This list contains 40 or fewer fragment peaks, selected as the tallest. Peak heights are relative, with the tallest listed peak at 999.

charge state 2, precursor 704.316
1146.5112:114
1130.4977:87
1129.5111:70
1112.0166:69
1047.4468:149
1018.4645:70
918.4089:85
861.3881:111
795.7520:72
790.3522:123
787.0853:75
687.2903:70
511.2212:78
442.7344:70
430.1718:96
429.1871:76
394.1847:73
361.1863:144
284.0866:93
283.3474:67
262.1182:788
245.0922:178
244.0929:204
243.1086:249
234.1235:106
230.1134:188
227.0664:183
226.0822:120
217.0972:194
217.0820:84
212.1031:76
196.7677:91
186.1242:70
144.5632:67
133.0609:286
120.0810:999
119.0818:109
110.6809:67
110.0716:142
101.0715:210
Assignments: 133.06 [y1], 1047.45 [y10], 1146.51 [y11], 262.12 [b2], 361.19 [b3], 790.35 [b6], 861.39 [b7], 918.41 [b8], 243.11 [y2-18], 244.09 [y2-17], 245.09 [b2-17], 1129.51 [b11-18], 1130.50 [b11-17], 234.12 [a2], 212.10 [internal TQ-18], 230.11 [internal TQ], 429.19 [internal YHAG], 430.17 [internal EYH], 101.07 [imm Q], 110.07 [imm H], 120.08 [imm F]
Match: FNVEYHAGGATQN
Probability correct: 99%
Lower-ranked matches: none
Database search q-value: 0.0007 | Measured neutral mass: 1406.617 Da | Specificity: one end was not made by the enzyme | Order not fixed by the main ion series: F1-N2, E4-H6, G9-Q12

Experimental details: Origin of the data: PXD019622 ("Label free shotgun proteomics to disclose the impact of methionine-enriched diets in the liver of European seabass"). The sample material stems from Dicentrarchus labrax. Sample conditions: material: liver; time: 85 days of feeding. Digestion enzyme: trypsin. Run on Q Exactive.